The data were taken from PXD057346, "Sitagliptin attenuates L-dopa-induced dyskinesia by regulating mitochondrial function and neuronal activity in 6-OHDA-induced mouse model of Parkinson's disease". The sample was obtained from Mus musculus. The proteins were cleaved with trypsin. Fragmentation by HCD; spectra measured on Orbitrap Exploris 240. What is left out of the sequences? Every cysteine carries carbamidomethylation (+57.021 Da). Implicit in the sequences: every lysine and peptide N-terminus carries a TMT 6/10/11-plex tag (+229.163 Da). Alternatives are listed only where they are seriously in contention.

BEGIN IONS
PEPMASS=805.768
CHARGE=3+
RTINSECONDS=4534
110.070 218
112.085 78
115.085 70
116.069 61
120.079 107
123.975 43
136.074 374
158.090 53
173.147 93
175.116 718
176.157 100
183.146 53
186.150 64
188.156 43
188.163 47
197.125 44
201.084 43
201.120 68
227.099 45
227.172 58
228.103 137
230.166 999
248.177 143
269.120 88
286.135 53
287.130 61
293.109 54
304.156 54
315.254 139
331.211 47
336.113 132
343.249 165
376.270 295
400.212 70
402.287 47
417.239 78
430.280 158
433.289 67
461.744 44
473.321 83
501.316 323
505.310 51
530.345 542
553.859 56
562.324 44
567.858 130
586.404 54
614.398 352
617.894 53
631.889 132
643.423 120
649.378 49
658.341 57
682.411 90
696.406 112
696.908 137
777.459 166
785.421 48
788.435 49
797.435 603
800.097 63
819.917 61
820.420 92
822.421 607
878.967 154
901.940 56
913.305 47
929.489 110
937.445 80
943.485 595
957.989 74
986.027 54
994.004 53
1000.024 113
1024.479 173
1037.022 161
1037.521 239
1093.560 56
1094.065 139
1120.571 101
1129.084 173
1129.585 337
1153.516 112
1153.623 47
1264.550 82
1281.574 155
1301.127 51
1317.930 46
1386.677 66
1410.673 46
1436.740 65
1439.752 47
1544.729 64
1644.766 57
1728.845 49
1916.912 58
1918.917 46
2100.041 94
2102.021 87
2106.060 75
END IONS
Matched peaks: y_1 +R 175.116; y_2 +E 304.156; y_3 +L 417.239; y_6 +YEI 822.421; y_7 +D 937.445; y_8 +S 1024.479; y_9 +E 1153.516; y_10 +Q 1281.574; y_11 2+ +K 819.917; y_13 2+ +LY 957.989; y_15 2+ +SA 1037.022; b_1 +L 343.249; b_2 +S 430.280; b_3 +A 501.316; b_4 +L 614.398; b_5 +Y 777.459; b_6 2+ +K 567.858; b_7 2+ +Q 631.889; b_8 2+ +E 696.406; b_10 2+ +SD 797.435; b_11 2+ +Y 878.967; b_12 2+ +E 943.485; b_13 2+ +I 1000.024; y_1-NH3 158.090; y_2-NH3 287.130; y_3-NH3 400.212; y_10-NH3 1264.550; b_10-H2O 2+ 788.435; a_1 315.254; a_2 402.287; a_3 473.321; a_4 586.404; internal IL 227.172; internal YE 293.109; internal YKQ 649.378; immonium R-NH3 112.085; immonium Y 136.074; cleaved tag 230.166; b_8 2+ isotope 696.908; y_11 2+ isotope 820.420; y_15 2+ isotope 1037.521
Possible sequences:
* LSALYKQESDYEILER, probability 99%
Modifications: only the fixed ones | Calculated mass: 2414.3099 Da | Protein match: Isoleucine--tRNA ligase, cytoplasmic (Iars1, Q8BU30) | Protein positions: 263-278 | Protein's organism: Mus musculus | Neutral mass: 2414.282 Da